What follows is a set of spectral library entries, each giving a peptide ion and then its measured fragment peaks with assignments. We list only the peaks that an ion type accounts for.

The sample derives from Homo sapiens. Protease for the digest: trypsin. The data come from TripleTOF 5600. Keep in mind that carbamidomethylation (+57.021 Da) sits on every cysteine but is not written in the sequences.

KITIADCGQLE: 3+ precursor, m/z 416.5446
86.094|0.63 imm(L/I)
130.049|0.23 y_1-H2O
214.190|0.10 a_2
242.183|0.14 b_2
261.140|0.44 y_2
264.179|0.13 b_5++
333.082|0.10 int. DCG
343.232|0.29 b_3
346.117|0.43 int. CGQ
438.315|0.11 b_4-H2O
446.216|0.13 y_4
456.311|1.00 b_4
499.355|0.13 a_5
509.346|0.14 b_5-H2O
527.356|0.39 b_5
606.241|0.11 y_5
624.360|0.10 b_6-H2O
642.390|0.26 b_6
721.269|0.10 y_6
802.424|0.18 b_7
841.418|0.10 b_8-H2O
859.448|0.11 b_8
969.495|0.23 b_9-H2O
987.504|0.34 b_9
Confidence in the match: 99%